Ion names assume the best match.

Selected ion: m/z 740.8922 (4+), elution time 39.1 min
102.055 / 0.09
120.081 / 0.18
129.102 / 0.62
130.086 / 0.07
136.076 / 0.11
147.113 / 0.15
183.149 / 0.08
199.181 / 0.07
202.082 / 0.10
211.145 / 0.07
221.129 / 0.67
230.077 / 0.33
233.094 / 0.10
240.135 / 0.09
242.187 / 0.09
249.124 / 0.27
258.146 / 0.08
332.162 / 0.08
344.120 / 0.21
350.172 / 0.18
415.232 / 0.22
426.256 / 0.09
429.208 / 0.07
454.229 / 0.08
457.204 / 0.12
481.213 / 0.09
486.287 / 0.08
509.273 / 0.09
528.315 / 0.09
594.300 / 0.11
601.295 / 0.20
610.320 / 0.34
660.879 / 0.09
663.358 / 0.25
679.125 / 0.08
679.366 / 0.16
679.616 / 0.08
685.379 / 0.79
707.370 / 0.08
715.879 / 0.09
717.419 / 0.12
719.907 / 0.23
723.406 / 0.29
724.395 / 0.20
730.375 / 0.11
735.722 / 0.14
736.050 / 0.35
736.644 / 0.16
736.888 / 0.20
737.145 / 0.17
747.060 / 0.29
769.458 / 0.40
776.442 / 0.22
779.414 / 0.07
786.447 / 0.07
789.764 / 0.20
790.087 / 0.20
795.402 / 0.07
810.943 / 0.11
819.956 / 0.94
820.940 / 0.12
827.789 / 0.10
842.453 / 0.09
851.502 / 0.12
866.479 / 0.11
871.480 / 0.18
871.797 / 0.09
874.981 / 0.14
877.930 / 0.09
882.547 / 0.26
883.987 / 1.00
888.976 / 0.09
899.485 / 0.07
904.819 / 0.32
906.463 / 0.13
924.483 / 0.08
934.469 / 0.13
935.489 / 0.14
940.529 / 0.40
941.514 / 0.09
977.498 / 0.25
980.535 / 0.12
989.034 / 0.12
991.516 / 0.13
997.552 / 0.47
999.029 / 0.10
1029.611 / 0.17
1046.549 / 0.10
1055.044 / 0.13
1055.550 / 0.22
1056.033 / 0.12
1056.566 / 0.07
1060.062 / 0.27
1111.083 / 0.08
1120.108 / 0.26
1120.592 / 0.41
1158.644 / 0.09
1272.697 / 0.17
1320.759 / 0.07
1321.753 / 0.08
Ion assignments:
* 102.055 = Imm-E
* 120.081 = Imm-F
* 129.102 = y1-H2O
* 130.086 = y1-NH3
* 147.113 = y1
* 221.129 = a2
* 249.124 = b2
* 332.162 = b3-H2O
* 350.172 = b3
* 426.256 = y8(2+)
* 481.213 = b4
* 509.273 = y5
* 594.300 = b5
* 601.295 = b11-H2O(2+)
* 610.320 = y6
* 660.879 = y13(2+)
* 717.419 = y14(2+)
* 723.406 = y7
* 736.644 = precursor-NH3(4+)
* 747.060 = y22(3+)
* 789.764 = y23(3+)
* 851.502 = y8
* 871.480 = y17(2+)
* 877.930 = b17(2+)
* 904.819 = y26(3+)
* 934.469 = b8
* 980.535 = y9
* 1046.549 = b20-H2O(2+)
* 1055.550 = b20(2+)
* 1111.083 = b21-NH3(2+)
* 1120.108 = y22(2+)
* 1320.759 = y13
* 1321.753 = y13 isotope
Sequences that fit: {"TFTMIKPDGVENGHIGGILEKITSAGFK": 0.90}
Molecular formula: C133H214N34O40S; Theoretical neutral mass: 2959.5477 Da; Share of listed intensity explained: 33%; Cleavages seen: 16 of 27; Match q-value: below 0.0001; From protein: Nucleoside diphosphate kinase (ndk, F0RH61); Position in protein: 6-33; Protein's organism: Cellulophaga lytica; Observed mass: 2959.540 Da

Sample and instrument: Organisms in this study: Cellulophaga lytica and Pseudosulfitobacter pseudonitzschiae. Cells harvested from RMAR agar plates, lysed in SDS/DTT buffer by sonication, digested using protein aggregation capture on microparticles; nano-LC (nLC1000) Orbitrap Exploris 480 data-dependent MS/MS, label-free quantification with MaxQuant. Sample conditions: material: cells from agar colonies; medium: RMAR agar (1.2% agar). The peptides come from proteins digested with trypsin. Tandem mass spectra were obtained on Orbitrap Exploris 480 by means of HCD fragmentation.